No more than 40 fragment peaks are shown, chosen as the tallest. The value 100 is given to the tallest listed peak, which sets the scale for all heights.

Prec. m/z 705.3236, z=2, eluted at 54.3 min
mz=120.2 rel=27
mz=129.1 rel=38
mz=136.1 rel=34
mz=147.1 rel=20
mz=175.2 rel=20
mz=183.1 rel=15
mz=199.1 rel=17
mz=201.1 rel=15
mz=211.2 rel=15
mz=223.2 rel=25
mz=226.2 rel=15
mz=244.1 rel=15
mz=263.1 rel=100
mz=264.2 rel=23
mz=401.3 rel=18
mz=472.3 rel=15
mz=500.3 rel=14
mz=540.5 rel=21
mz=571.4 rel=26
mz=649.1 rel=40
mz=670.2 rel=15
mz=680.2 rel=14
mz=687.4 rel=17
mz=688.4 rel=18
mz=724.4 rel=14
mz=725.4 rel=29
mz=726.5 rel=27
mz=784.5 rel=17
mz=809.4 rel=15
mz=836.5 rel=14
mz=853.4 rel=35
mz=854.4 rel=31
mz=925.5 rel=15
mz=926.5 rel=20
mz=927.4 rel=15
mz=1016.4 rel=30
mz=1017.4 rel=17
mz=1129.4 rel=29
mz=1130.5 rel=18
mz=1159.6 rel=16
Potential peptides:
1) SYSFDFYVPQ(deam)R [0.65]
Neutral mass: 1408.633 Da
Explained peaks: 120.2 [immonium F], 136.1 [immonium Y], 175.2 [y1], 223.2 [a2], 401.3 [y3], 500.3 [y4], 571.4 [y9-H2O^2], 925.5 [y7], 1159.6 [y9]

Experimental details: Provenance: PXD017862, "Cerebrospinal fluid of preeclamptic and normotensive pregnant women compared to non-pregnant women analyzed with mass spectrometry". Taxon: Homo sapiens. CSF (1 mL) taken before anesthetic administration, centrifuged within one hour, stored at -80 °C; label-free LC-MS/MS on an Orbitrap Fusion Lumos. Conditions of this sample: material: cerebrospinal fluid; clinical group: non-pregnant. Protein digestion was performed with trypsin. Fragment spectra were generated by HCD and measured on Orbitrap Fusion Lumos. Fragment m/z values are accurate only to about 0.5.